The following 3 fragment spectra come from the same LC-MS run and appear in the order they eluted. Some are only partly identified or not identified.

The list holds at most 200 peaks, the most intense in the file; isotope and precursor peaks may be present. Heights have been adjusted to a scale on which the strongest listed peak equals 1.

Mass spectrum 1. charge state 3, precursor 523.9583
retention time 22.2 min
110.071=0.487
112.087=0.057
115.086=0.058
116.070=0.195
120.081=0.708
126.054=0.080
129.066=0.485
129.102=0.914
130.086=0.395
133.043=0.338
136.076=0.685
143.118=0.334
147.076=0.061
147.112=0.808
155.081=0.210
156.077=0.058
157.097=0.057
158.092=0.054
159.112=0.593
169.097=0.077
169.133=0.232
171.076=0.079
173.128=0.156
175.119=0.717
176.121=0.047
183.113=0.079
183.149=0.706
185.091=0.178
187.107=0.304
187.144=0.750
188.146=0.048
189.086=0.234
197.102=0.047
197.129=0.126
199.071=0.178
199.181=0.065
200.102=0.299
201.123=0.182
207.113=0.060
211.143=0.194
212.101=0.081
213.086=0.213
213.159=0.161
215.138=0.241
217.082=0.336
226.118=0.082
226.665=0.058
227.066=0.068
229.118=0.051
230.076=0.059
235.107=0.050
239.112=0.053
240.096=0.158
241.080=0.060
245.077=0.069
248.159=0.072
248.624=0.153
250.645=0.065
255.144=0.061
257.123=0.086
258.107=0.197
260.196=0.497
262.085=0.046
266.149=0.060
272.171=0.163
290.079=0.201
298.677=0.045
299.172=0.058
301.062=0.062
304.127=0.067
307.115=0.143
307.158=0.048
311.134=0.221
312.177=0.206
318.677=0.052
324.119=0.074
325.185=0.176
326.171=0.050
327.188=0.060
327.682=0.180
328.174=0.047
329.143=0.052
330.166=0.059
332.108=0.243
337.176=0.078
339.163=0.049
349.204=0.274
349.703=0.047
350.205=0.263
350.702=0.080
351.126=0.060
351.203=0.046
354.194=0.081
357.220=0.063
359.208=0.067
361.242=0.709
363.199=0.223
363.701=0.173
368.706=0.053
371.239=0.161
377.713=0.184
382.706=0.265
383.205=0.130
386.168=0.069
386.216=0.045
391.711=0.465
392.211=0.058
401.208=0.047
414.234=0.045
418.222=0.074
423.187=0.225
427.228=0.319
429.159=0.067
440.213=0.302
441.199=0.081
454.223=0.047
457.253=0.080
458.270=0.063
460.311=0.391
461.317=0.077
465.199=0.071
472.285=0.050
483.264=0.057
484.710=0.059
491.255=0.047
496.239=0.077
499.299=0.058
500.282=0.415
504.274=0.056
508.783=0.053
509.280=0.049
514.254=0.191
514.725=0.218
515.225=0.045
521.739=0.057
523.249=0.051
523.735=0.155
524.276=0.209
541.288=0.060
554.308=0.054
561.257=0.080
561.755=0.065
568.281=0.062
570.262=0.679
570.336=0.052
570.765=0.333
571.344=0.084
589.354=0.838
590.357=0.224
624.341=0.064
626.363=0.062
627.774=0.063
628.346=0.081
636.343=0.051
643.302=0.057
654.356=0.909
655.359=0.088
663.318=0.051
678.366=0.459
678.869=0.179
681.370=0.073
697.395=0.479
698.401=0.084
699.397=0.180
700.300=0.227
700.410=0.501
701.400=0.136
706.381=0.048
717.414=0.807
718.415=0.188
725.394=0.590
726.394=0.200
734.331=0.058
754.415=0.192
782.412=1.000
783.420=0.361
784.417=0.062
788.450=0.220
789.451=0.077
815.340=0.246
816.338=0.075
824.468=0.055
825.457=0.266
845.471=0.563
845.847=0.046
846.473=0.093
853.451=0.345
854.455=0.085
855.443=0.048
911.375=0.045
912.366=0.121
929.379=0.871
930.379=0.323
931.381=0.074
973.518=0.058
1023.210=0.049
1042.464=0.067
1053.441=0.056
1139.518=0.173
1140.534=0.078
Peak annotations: 147.112 (y1 +K); 260.196 (y2 +L); 361.242 (y3 +T); 460.311 (y4 +V); 589.354 (y5 +E); 717.414 (y6 +Q); 359.208 (y6^2+); 788.450 (y7 +A); 845.471 (y8 +G); 678.366 (y13^2+); 215.138 (b2 +TL); 371.239 (b3 +R); 500.282 (b4 +E); 250.645 (b4^2+); 299.172 (b5^2+ +P); 654.356 (b6 +G); 327.682 (b6^2+); 725.394 (b7 +A); 363.199 (b7^2+); 782.412 (b8 +G); 391.711 (b8^2+); 853.451 (b9 +A); 427.228 (b9^2+); 491.255 (b10^2+ +Q); 129.102 (y1-H2O); 130.086 (y1-NH3); 571.344 (y5-H2O); 699.397 (y6-H2O); 386.216 (y7-NH3^2+); 414.234 (y8-H2O^2+); 197.129 (b2-H2O); 636.343 (b6-H2O); 318.677 (b6-H2O^2+); 354.194 (b7-H2O^2+); 382.706 (b8-H2O^2+); 418.222 (b9-H2O^2+); 187.144 (a2); 472.285 (a4); 626.363 (a6); 697.395 (a7); 754.415 (a8); 825.457 (a9); 129.066 (internal-GA); 155.081 (internal-PG); 173.128 (internal-VT-CO); 183.113 (internal-VT-H2O); 200.102 (internal-AQ); 201.123 (internal-VT); 226.118 (internal-PGA); 229.118 (internal-EV); 240.096 (internal-QE-H2O); 257.123 (internal-GAQ); 258.107 (internal-QE); 311.134 (internal-AQE-H2O); 329.143 (internal-AQE); 330.166 (internal-EVT); 383.205 (internal-REP); 386.168 (internal-GAQE); 112.087 (R-NH3 immonium); 188.146 (a2 M+1); 363.701 (b7^2+ M+1); 392.211 (b8^2+ M+1); 461.317 (y4 M+1); 590.357 (y5 M+1); 655.359 (b6 M+1); 678.869 (y13^2+ M+1); 698.401 (a7 M+1); 718.415 (y6 M+1); 726.394 (b7 M+1); 783.420 (b8 M+1); 784.417 (b8 M+2); 789.451 (y7 M+1); 846.473 (y8 M+1); 854.455 (b9 M+1)
Peptide call: TLREPGAGAQEVTLK (0.99)
Precursor error: +0.5 ppm
Cleavages seen: 13 of 14
Order not fixed by the main ion series: T1-L2

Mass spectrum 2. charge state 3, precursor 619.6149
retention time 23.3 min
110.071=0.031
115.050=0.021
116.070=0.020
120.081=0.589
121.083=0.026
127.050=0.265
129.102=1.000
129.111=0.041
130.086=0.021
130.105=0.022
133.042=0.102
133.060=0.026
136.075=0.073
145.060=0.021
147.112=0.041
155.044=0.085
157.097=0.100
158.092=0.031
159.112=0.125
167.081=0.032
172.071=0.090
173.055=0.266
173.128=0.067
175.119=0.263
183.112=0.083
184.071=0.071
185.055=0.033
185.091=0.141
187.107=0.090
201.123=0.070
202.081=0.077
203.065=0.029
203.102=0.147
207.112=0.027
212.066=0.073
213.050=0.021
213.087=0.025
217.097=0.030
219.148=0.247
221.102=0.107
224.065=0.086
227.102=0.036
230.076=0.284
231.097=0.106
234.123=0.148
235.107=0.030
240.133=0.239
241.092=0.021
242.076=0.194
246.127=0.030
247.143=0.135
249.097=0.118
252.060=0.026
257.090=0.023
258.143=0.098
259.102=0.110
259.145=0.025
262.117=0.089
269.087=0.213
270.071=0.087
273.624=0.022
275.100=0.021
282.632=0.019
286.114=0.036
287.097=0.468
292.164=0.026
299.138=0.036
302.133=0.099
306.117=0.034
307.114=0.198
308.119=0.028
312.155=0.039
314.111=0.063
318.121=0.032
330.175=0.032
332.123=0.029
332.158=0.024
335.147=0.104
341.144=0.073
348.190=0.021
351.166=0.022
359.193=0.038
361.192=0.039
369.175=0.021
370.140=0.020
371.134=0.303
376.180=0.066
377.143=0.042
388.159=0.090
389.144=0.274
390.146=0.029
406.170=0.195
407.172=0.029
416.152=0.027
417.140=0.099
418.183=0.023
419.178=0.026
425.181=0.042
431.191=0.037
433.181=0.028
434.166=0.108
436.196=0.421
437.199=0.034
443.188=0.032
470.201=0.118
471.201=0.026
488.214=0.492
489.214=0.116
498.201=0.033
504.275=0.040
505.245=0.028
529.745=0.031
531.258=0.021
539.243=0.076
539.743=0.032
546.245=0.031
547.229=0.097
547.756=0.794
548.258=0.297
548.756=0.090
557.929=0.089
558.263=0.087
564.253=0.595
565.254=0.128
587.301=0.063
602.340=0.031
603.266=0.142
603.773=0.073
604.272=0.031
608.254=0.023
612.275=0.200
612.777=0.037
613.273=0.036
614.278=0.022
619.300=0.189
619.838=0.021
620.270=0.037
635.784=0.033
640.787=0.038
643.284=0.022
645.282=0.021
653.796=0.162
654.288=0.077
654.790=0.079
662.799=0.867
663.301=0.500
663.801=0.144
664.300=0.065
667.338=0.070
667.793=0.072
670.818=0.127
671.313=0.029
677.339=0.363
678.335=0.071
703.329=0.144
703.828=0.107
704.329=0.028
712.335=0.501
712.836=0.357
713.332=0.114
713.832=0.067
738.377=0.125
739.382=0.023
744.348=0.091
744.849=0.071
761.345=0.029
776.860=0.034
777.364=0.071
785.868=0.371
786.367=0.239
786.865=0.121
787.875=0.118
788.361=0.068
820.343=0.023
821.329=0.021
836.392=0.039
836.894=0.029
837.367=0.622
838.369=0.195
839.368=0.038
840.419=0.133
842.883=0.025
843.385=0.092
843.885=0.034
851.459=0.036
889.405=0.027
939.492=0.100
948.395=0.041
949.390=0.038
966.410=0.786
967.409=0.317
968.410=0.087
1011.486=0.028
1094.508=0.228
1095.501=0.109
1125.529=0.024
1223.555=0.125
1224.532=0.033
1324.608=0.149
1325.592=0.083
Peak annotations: 175.119 (y1 +R); 335.147 (y2 +C[+57.0215]); 436.196 (y3 +T); 564.253 (y4 +Q); 282.632 (y4^2+); 677.339 (y5 +L); 837.367 (y6 +C[+57.0215]); 966.410 (y7 +E); 1094.508 (y8 +K); 547.756 (y8^2+); 1223.555 (y9 +E); 612.275 (y9^2+); 662.799 (y10^2+ +T); 712.335 (y11^2+ +V); 785.868 (y12^2+ +F); 843.385 (y13^2+ +N[+0.9840]); 172.071 (b2 +GN); 287.097 (b3 +N[+0.9840]); 434.166 (b4 +F); 158.092 (y1-NH3); 318.121 (y2-NH3); 418.183 (y3-H2O); 546.245 (y4-H2O); 547.229 (y4-NH3); 273.624 (y4-H2O^2+); 820.343 (y6-NH3); 948.395 (y7-H2O); 539.243 (y8-NH3^2+); 603.266 (y9-H2O^2+); 653.796 (y10-H2O^2+); 654.288 (y10-NH3^2+); 703.329 (y11-H2O^2+); 776.860 (y12-H2O^2+); 155.044 (b2-NH3); 269.087 (b3-H2O); 270.071 (b3-NH3); 416.152 (b4-H2O); 417.140 (b4-NH3); 259.102 (a3); 406.170 (a4); 173.128 (internal-VT-CO); 183.112 (internal-VT-H2O); 201.123 (internal-VT); 202.081 (internal-NN[+0.9840]-CO); 203.102 (internal-TE-CO); 213.087 (internal-TE-H2O); 219.148 (internal-FV-CO); 230.076 (internal-NN[+0.9840]); 231.097 (internal-TE); 240.133 (internal-EK-H2O); 247.143 (internal-FV); 258.143 (internal-EK); 348.190 (internal-FVT); 359.193 (internal-TEK); 377.143 (internal-NN[+0.9840]F); 390.146 (internal-QTC[+57.0215]); 531.258 (internal-KEC[+57.0215]L); 120.081 (F immonium); 129.111 (R immonium); 133.042 (C(cam) immonium); 121.083 (F immonium M+1); 259.145 (internal-EK M+1); 407.172 (a4 M+1); 437.199 (y3 M+1); 539.743 (y8-NH3^2+ M+1); 548.258 (y8^2+ M+1); 548.756 (y8^2+ M+2); 565.254 (y4 M+1); 603.773 (y9-H2O^2+ M+1); 604.272 (y9-H2O^2+ M+2); 612.777 (y9^2+ M+1); 613.273 (y9^2+ M+2); 654.790 (y10-NH3^2+ M+1); 663.301 (y10^2+ M+1); 663.801 (y10^2+ M+2); 664.300 (y10^2+ M+3); 703.828 (y11-H2O^2+ M+1); 704.329 (y11-H2O^2+ M+2); 712.836 (y11^2+ M+1); 713.332 (y11^2+ M+2); 713.832 (y11^2+ M+3); 786.367 (y12^2+ M+1); 786.865 (y12^2+ M+2); 838.369 (y6 M+1); 839.368 (y6 M+2); 843.885 (y13^2+ M+1); 949.390 (y7-H2O M+1); 967.409 (y7 M+1); 968.410 (y7 M+2)
Peptide call: GNN[+0.9840]FVTEKEC[+57.0215]LQTC[+57.0215]R (0.75); else GN[+0.9840]NFVTEKEC[+57.0215]LQTC[+57.0215]R (0.20)

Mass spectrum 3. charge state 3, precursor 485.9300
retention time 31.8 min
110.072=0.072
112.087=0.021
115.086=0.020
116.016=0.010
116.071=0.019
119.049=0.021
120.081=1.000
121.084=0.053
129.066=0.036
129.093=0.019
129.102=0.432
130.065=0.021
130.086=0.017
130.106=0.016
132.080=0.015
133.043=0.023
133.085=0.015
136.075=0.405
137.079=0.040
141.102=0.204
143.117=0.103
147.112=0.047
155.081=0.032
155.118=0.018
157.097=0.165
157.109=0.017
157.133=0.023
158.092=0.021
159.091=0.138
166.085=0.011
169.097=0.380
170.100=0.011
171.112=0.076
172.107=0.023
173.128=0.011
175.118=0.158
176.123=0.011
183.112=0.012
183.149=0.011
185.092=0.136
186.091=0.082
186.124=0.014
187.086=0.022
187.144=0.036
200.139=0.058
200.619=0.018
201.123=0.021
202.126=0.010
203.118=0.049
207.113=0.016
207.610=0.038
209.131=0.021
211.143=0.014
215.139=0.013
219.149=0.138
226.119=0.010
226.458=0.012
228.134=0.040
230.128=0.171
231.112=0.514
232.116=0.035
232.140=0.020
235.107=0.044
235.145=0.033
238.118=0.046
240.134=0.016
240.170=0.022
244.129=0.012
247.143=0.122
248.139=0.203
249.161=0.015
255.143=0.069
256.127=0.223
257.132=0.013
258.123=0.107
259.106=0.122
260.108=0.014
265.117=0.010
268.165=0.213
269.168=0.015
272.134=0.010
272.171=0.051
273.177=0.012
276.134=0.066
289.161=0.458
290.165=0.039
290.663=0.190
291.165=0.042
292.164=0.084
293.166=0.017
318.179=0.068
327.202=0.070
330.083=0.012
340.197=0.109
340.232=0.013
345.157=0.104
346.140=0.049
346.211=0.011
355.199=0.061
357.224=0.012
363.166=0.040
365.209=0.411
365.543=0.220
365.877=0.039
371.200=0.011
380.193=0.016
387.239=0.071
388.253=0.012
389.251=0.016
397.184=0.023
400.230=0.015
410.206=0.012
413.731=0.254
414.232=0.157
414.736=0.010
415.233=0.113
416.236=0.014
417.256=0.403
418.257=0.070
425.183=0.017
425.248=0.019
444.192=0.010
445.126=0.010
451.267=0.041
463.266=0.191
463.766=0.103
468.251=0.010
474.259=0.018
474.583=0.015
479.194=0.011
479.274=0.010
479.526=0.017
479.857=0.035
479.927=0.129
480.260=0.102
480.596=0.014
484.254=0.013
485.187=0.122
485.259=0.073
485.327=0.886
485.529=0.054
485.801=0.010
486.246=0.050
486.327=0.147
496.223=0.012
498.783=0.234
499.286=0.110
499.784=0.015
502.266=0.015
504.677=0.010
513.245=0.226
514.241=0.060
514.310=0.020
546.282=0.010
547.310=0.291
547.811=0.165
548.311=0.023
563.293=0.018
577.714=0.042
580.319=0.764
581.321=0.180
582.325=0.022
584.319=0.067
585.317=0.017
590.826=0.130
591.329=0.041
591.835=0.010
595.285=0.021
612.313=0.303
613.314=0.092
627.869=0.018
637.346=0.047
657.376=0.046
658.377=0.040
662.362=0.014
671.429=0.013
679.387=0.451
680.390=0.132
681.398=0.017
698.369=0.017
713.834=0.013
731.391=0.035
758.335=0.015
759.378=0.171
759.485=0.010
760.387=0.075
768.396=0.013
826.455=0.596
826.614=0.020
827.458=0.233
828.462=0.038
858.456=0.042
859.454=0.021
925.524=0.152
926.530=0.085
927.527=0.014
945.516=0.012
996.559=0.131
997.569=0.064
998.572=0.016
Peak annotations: 175.118 (y1 +R); 232.140 (y2 +G); 289.161 (y3 +G); 417.256 (y4 +K); 209.131 (y4^2+); 580.319 (y5 +Y); 290.663 (y5^2+); 679.387 (y6 +V); 340.197 (y6^2+); 826.455 (y7 +F); 413.731 (y7^2+); 925.524 (y8 +V); 463.266 (y8^2+); 996.559 (y9 +A); 498.783 (y9^2+); 547.310 (y10^2+ +P); 365.209 (y10^3+); 590.826 (y11^2+ +S); 276.134 (b2 +QF); 363.166 (b3 +S); 157.109 (y1-H2O); 158.092 (y1-NH3); 272.134 (y3-NH3); 400.230 (y4-NH3); 200.619 (y4-NH3^2+); 563.293 (y5-NH3); 662.362 (y6-NH3); 258.123 (b2-H2O); 259.106 (b2-NH3); 345.157 (b3-H2O); 346.140 (b3-NH3); 513.245 (b5-H2O); 612.313 (b6-H2O); 759.378 (b7-H2O); 858.456 (b8-H2O); 248.139 (a2); 479.927 (precursor-H2O^3+); 141.102 (internal-PA-CO); 143.117 (internal-AV-CO); 157.097 (internal-SP-CO); 169.097 (internal-PA); 171.112 (internal-AV); 185.092 (internal-SP); 186.124 (internal-KG); 207.113 (internal-FS-CO); 219.149 (internal-VF-CO); 235.107 (internal-FS); 238.118 (internal-SPA-H2O); 247.143 (internal-VF); 256.127 (internal-SPA); 268.165 (internal-PAV); 292.164 (internal-YK); 318.179 (internal-AVF); 346.211 (internal-VFV); 355.199 (internal-SPAV); 410.206 (internal-FVY); 415.233 (internal-PAVF); 112.087 (R-NH3 immonium); 120.081 (F immonium); 136.075 (Y immonium); 121.084 (F immonium M+1); 137.079 (Y immonium M+1); 170.100 (internal-PA M+1); 176.123 (y1 M+1); 257.132 (internal-SPA M+1); 260.108 (b2-NH3 M+1); 269.168 (internal-PAV M+1); 290.165 (y3 M+1); 291.165 (y5^2+ M+1); 293.166 (internal-YK M+1); 365.543 (y10^3+ M+1); 365.877 (y10^3+ M+2); 414.232 (y7^2+ M+1); 414.736 (y7^2+ M+2); 416.236 (internal-PAVF M+1); 418.257 (y4 M+1); 463.766 (y8^2+ M+1); 480.260 (precursor-H2O^3+ M+1); 480.596 (precursor-H2O^3+ M+2); 499.286 (y9^2+ M+1); 499.784 (y9^2+ M+2); 547.811 (y10^2+ M+1); 548.311 (y10^2+ M+2); 581.321 (y5 M+1); 582.325 (y5 M+2); 591.329 (y11^2+ M+1); 591.835 (y11^2+ M+2); 613.314 (b6-H2O M+1); 680.390 (y6 M+1); 681.398 (y6 M+2); 760.387 (b7-H2O M+1); 827.458 (y7 M+1); 828.462 (y7 M+2); 859.454 (b8-H2O M+1); 926.530 (y8 M+1); 927.527 (y8 M+2); 997.569 (y9 M+1); 998.572 (y9 M+2)
Peptide call: QFSPAVFVYKGGR (0.99)
Precursor error: +0.8 ppm
Cleavages seen: 11 of 12
Order not fixed by the main ion series: Q1-F2

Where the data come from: The sample material stems from Homo sapiens. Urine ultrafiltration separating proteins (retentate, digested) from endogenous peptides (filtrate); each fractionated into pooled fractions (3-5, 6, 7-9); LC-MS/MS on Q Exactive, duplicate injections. Recorded for this sample: material: urine; clinical group: healthy; extract: protein fraction (ultrafiltration retentate, digested); fraction: fraction 6; method: LC-MS/MS, Q Exactive. Fragmentation was done with HCD.